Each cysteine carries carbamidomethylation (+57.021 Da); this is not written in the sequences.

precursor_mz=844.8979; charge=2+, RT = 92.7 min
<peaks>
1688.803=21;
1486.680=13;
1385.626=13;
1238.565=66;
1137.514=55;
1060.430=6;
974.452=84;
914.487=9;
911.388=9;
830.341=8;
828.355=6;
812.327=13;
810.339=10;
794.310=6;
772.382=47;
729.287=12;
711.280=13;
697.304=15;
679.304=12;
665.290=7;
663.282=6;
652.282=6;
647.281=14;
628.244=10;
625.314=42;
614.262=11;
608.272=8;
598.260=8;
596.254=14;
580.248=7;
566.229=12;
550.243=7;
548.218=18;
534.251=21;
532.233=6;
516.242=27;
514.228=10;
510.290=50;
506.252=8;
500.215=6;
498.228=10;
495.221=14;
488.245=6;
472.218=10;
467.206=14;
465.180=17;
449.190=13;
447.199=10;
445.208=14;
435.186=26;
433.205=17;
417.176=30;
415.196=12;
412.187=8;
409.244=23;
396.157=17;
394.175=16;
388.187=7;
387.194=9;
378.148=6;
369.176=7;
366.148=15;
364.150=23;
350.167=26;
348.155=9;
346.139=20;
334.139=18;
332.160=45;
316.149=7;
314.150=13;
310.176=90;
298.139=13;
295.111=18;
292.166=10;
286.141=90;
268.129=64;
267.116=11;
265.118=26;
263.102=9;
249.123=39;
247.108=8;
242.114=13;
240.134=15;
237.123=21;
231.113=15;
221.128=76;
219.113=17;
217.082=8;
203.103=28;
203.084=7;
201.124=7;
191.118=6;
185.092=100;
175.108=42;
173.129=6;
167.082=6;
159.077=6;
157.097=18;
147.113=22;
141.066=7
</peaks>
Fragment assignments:
y_1 +K	147.113
y_2 +Y	310.176
y_3 +V	409.244
y_4 +T	510.290
y_5 +D	625.314
y_6 +F	772.382
y_8 +MA	974.452
y_9 +Y	1137.514
y_10 +T	1238.565
y_11 +F	1385.626
y_12 +T	1486.680
b_2 +TT	203.103
y_2-H2O	292.166
b_2-H2O	185.092
b_3-H2O	286.141
b_4-H2O	433.205
b_5-H2O	534.251
b_6-H2O	697.304
b_7-H2O	828.355
a_2	175.108
TV-CO internal	173.129
AF-CO internal	191.118
TV internal	201.124
MA internal	203.084
DT internal	217.082
AF internal	219.113
TF-CO internal	221.128
TF-H2O internal	231.113
TY-CO internal	237.123
TY-H2O internal	247.108
TF internal	249.123
FD internal	263.102
TY internal	265.118
YM-CO internal	267.116
YM internal	295.111
DTV-H2O internal	298.139
DTV internal	316.149
TTF-H2O internal	332.160
AFD internal	334.139
FDT-H2O internal	346.139
TTF internal	350.167
FDT internal	364.150
YMA internal	366.148
TYM-H2O internal	378.148
FTY-H2O internal	394.175
TYM internal	396.157
FTY internal	412.187
AFDT internal	435.186
MAFD internal	465.180
Interpretation: TTTFTYMAFDTVYK [99%]
Modifications: none
Monoisotopic mass: 1687.7804 Da
Error: +0.5 ppm
Share of listed intensity explained: 69%
Protein match: Mitochondrial fission process protein 1 (g.19534, A0A1B6EPE1)
Location: 39-52

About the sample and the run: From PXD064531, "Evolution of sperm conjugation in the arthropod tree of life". Conditions of this sample: organism: Cuerna striata; material: spermatostyles (pooled from several males); extract: SDS-PAGE gel slice, in-gel tryptic digest; fraction: gel slice 2. The peptides come from proteins digested with trypsin. Measured on Orbitrap Fusion Lumos.